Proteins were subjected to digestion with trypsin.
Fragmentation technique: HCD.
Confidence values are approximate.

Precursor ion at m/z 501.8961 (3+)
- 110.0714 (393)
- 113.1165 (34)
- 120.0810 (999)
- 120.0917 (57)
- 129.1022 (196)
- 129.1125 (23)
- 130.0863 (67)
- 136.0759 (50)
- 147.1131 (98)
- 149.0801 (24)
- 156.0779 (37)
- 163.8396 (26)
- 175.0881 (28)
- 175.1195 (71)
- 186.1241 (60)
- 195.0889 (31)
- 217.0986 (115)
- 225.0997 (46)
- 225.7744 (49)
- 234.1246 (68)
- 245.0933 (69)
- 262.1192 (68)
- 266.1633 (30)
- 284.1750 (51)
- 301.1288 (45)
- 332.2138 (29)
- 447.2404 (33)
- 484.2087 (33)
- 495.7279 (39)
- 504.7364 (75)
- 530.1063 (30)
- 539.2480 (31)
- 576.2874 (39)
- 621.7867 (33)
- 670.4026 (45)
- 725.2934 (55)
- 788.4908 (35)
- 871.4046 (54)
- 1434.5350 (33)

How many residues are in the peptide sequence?
Residues: 12.

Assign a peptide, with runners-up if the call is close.
FNFSHGTHEYHK
Confidence: 0.99
Alternatives: n/a

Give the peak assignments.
{"y1": 147.1131, "y2": 284.1750, "y3": 447.2404, "y4": 576.2874, "y7": 871.4046, "y8^2": 504.7364, "y10^2": 621.7867, "b2": 262.1192, "y1-18": 129.1022, "y1-17": 130.0863, "y2-18": 266.1633, "y8-18^2": 495.7279, "y9-18^2": 539.2480, "b2-17": 245.0933, "a2": 234.1246, "int(HG)": 195.0889, "int(SH)": 225.0997, "int(YH)": 301.1288, "imm. H": 110.0714, "imm. F": 120.0810, "imm. Y": 136.0759}

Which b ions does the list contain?
b2.

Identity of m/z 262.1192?
m/z 262.1192 corresponds to b2, i.e. the first 2 residues (FN), charge 1+.